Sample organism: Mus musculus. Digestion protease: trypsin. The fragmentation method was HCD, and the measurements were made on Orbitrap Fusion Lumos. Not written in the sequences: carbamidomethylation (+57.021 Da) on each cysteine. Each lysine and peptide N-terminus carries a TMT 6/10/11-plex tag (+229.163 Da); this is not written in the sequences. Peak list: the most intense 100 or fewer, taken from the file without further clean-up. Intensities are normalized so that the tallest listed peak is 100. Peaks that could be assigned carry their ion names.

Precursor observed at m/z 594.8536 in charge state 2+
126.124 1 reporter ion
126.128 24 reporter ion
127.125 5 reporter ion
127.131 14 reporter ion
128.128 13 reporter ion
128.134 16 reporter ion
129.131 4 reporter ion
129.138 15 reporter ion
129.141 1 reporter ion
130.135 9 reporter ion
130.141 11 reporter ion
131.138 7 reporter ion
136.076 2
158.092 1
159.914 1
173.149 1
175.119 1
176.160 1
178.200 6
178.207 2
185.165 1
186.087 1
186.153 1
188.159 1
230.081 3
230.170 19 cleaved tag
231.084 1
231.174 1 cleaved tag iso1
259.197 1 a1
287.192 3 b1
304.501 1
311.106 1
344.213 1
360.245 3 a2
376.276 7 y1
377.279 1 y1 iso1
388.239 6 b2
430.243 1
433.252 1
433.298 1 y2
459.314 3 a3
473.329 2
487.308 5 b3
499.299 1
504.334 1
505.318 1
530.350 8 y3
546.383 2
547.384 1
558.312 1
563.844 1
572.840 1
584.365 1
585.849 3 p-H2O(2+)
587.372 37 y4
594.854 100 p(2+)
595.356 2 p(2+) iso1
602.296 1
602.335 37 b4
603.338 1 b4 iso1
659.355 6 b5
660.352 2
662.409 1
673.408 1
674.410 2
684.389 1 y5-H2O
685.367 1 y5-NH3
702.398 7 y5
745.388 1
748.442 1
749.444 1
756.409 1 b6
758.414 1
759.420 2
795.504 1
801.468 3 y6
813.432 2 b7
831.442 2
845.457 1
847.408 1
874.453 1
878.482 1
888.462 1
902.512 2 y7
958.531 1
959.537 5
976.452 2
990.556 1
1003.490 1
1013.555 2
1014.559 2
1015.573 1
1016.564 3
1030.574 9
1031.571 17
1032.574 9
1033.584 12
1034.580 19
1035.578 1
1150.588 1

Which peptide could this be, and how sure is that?
GTVDGPGK
Probability correct: 0.99